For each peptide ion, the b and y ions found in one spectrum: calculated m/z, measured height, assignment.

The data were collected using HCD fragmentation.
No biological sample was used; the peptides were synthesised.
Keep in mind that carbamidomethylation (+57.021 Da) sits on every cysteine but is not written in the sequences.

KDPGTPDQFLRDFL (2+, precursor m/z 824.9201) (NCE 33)
(132.102 41) <y1>
(244.129 716) <b2>
(279.170 53) <y2>
(341.182 51) <b3>
(394.197 6) <y3>
(398.203 68) <b4>
(469.758 10) <y7^2+>
(499.251 352) <b5>
(550.298 182) <y4>
(575.798 282) <y9^2+>
(626.322 76) <y10^2+>
(654.833 8) <y11^2+>
(663.382 142) <y5>
(685.839 75) <b12^2+>
(703.359 743) <y12^2+>
(711.331 47) <b7>
(759.373 28) <b13^2+>
(760.873 28) <y13^2+>
(810.451 167) <y6>
(839.389 15) <b8>
(938.509 390) <y7>
(986.458 13) <b9>
(1053.536 106) <y8>
(1150.589 999) <y9>
(1251.637 63) <y10>
(1308.658 77) <y11>
(1405.711 49) <y12>

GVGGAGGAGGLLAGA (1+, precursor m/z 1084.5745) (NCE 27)
(331.198 118) <y4>
(342.177 72) <b5>
(456.220 45) <b7>
(527.257 330) <b8>
(558.325 146) <y7>
(584.279 206) <b9>
(629.362 142) <y8>
(641.300 306) <b10>
(686.383 147) <y9>
(743.405 356) <y10>
(754.384 828) <b11>
(814.442 70) <y11>
(867.468 985) <b12>
(871.463 102) <y12>
(928.485 354) <y13>
(938.505 999) <b13>
(995.527 316) <b14>

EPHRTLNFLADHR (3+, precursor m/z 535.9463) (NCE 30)
(175.119 223) <y1>
(227.103 28) <b2>
(249.625 43) <y4^2+>
(306.167 86) <y5^2+>
(312.178 999) <y2>
(379.701 62) <y6^2+>
(424.722 24) <b7^2+>
(427.205 92) <y3>
(436.722 35) <y7^2+>
(493.264 98) <y8^2+>
(498.242 617) <y4>
(590.317 30) <b10^2+>
(611.326 313) <y5>
(621.310 61) <b5>
(621.839 91) <y10^2+>
(647.831 39) <b11^2+>
(690.368 173) <y11^2+>
(734.394 28) <b6>
(758.394 133) <y6>
(848.437 27) <b7>
(872.437 183) <y7>
(995.506 31) <b8>

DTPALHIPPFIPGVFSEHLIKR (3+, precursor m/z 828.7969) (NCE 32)
(175.119 238) <y1>
(385.172 90) <b4>
(423.229 118) <b8^2+>
(471.756 99) <b9^2+>
(515.296 127) <y8^2+>
(635.315 259) <b6>
(641.867 905) <y11^2+>
(666.441 141) <y5>
(748.399 645) <b7>
(868.996 999) <y15^2+>
(882.516 167) <y7>
(925.538 94) <y16^2+>
(1029.584 355) <y8>
(1089.573 226) <b10>
(1185.674 223) <y10>
(1202.657 100) <b11>
(1282.727 807) <y11>

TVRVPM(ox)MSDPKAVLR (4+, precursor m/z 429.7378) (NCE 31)
(175.119 93) <y1>
(179.116 4) <b3^2+>
(201.123 55) <b2>
(228.650 11) <b4^2+>
(277.176 79) <b5^2+>
(288.203 47) <y2>
(293.705 77) <y5^2+>
(342.232 999) <y6^2+>
(350.694 120) <b6^2+>
(357.224 115) <b3>
(387.271 69) <y3>
(399.745 5) <y7^2+>
(416.214 8) <b7^2+>
(443.261 20) <y8^2+>
(456.293 139) <b4>
(458.309 615) <y4>
(459.730 15) <b8^2+>
(505.943 43) <y13^3+>
(508.781 45) <y9^2+>
(517.244 8) <b9^2+>
(538.965 33) <y14^3+>
(553.346 11) <b5>
(582.299 9) <y10^2+>
(586.404 261) <y5>
(630.826 5) <y11^2+>
(683.456 50) <y6>
(700.381 119) <b6>
(798.483 7) <y7>
(831.422 8) <b7>
(885.515 7) <y8>

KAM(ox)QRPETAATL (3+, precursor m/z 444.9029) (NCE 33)
(132.102 999) <y1>
(200.139 155) <b2>
(233.150 265) <y2>
(238.120 19) <b4^2+>
(316.171 14) <b5^2+>
(347.175 11) <b3>
(364.697 17) <b6^2+>
(479.742 185) <b8^2+>
(515.261 689) <b9^2+>
(550.779 714) <b10^2+>
(601.303 163) <b11^2+>
(631.334 29) <b5>
(857.430 25) <b7>
(1029.515 34) <b9>
(1100.552 33) <b10>

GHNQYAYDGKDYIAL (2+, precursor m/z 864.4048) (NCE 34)
(132.102 54) <y1>
(195.088 999) <b2>
(203.139 82) <y2>
(309.131 321) <b3>
(437.189 272) <b4>
(600.253 174) <b5>
(625.265 240) <b11^2+>
(671.290 191) <b6>
(706.797 65) <b12^2+>
(779.430 21) <y7>
(834.353 118) <b7>
(949.380 121) <b8>
(1006.401 61) <b9>
(1249.523 56) <b11>

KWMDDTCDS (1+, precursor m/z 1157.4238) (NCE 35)
(221.077 18) <y2>
(315.182 468) <b2>
(381.107 672) <y3>
(446.222 935) <b3>
(482.155 169) <y4>
(561.249 999) <b4>
(597.182 46) <y5>
(676.276 884) <b5>
(712.209 69) <y6>
(777.324 308) <b6>
(843.250 177) <y7>
(937.354 176) <b7>
(1029.329 145) <y8>
(1052.381 520) <b8>